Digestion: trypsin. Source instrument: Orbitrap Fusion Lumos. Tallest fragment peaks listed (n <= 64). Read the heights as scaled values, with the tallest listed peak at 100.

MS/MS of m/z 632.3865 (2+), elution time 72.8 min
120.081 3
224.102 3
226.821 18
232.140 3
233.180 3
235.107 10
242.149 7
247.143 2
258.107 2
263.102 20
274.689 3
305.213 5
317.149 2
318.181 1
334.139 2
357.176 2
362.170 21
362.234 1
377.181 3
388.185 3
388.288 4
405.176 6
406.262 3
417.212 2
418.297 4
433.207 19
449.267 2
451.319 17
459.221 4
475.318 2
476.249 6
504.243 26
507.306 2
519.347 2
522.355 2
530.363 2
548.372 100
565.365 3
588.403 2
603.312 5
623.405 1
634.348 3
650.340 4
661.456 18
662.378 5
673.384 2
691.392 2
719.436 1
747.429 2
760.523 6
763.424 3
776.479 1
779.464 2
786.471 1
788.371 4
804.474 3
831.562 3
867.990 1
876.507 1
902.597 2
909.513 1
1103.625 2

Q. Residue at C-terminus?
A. Lysine, symbol K.

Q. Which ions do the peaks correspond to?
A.
451.319,y1
548.372,y2
661.456,y3
760.523,y4
831.562,y5
902.597,y6
263.102,b2
362.170,b3
433.207,b4
504.243,b5
603.312,b6
530.363,y2-H2O
235.107,a2
476.249,a5
242.149,internal VAA
247.143,internal FV
318.181,internal FVA
120.081,immonium F
305.213,intact tag

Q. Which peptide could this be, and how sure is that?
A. DFVAAVLPK(tmtpro)
Confidence: very high

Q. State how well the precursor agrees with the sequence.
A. A theoretical m/z of 632.3852 puts the error at +2.0 ppm.

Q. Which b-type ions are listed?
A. b2, b3, b4, b5 and b6.

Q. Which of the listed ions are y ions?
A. y1, y2, y3, y4, y5 and y6.

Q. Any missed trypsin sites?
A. Count: 0.